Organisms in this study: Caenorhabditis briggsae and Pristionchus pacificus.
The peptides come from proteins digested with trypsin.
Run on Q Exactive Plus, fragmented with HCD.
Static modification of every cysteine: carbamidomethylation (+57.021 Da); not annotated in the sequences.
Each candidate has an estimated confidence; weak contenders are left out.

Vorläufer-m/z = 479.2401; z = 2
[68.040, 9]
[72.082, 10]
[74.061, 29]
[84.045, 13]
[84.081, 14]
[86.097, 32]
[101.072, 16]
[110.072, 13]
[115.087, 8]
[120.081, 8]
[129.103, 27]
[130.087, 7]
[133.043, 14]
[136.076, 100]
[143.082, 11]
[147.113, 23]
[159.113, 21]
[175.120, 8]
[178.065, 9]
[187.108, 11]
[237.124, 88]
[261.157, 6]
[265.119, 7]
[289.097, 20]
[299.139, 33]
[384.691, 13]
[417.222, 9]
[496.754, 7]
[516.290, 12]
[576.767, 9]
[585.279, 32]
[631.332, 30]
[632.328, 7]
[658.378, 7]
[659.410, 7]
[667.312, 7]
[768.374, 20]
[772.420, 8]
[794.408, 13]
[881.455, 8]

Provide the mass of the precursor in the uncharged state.
Multiplying (m/z − 1.00728) by 2 gives a neutral mass of 956.466 Da.

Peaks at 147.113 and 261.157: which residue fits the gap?
Spacing 114.044 -> asparagine (N), residue mass 114.043.

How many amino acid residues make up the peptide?
Residues: 7.

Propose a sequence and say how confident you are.
YYEQLNK
Certainty: 0.98
Other candidates: n/a

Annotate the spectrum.
84.045 [immonium E-18], 84.081 [immonium K-17], 86.097 [immonium L/I], 101.072 [immonium Q], 129.103 [y1-18], 130.087 [y1-17], 136.076 [immonium Y], 147.113 [y1], 261.157 [y2], 299.139 [a2], 631.332 [y5], 794.408 [y6]
Likely also present: TYCQIHDVGQGR, 3+, precursor 478.56. Ions: 175.120 [y1], 265.119 [b2], 417.222 [y4], 516.290 [y5], 768.374 [y7], 881.455 [y8]